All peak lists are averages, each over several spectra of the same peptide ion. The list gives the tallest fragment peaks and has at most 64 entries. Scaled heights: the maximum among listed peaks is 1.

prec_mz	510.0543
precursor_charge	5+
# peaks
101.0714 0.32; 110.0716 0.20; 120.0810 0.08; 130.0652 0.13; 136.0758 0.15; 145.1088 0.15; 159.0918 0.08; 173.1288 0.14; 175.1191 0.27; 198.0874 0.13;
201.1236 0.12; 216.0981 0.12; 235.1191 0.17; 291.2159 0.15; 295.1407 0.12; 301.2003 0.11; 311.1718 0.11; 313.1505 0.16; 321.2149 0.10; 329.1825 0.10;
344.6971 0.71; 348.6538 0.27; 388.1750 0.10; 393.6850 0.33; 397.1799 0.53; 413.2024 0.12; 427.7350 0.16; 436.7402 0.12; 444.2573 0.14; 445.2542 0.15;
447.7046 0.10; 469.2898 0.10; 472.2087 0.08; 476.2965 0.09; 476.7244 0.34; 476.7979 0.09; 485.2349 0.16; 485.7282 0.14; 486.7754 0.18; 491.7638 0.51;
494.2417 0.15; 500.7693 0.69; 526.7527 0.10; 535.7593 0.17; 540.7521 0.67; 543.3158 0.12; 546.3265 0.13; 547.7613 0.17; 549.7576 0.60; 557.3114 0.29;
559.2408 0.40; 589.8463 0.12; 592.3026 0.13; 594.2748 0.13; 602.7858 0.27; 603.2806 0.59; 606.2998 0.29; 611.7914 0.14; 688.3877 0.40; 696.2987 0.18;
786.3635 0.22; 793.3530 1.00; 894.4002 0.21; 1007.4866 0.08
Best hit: (itraq4)-S(ph)K(itraq4)SDPSQLIQSLTPHSC(cam)HR
ID confidence: moderate, 65%
Runners-up: (itraq4)-SK(itraq4)S(ph)DPSQLIQSLTPHSC(cam)HR [very low, 30%]
Too few site-determining ions to place the modification firmly.
Protein: Tumor necrosis factor alpha-induced protein 3 (Tnfaip3, Q60769)
Taxon: Mus musculus
Fragment matches for the leading candidate: 101.0714 [imm. Q], 110.0716 [imm. H], 145.1088 [tag ion], 173.1288 [internal SL-CO], 175.1191 [y1], 198.0874 [internal SQ-H2O], 201.1236 [internal SL], 216.0981 [internal SQ], 235.1191 [internal PH], 295.1407 [internal PSQ-H2O], 311.1718 [internal SQL-H2O], 313.1505 [internal PSQ], 329.1825 [internal SQL], 344.6971 [b4-H3PO4++], 348.6538 [y5++], 388.1750 [y6-H2O++], 393.6850 [b4++], 397.1799 [y6++], 436.7402 [b6-H3PO4++], 447.7046 [y7++], 472.2087 [y3], 476.7244 [b6-H2O++], 485.7282 [b6++], 500.7693 [b7-H3PO4++], 540.7521 [b7-H2O++], 547.7613 [y9++], 549.7576 [b7++], 557.3114 [b8-H3PO4++], 559.2408 [y4], 602.7858 [y10-H2O++], 603.2806 [y10-NH3++], 606.2998 [b8++], 611.7914 [y10++], 688.3877 [b4-H3PO4], 696.2987 [y5], 786.3635 [b4], 793.3530 [y6], 894.4002 [y7], 1007.4866 [y8]

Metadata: Species sampled: Mus musculus. Precursors were fragmented using HCD.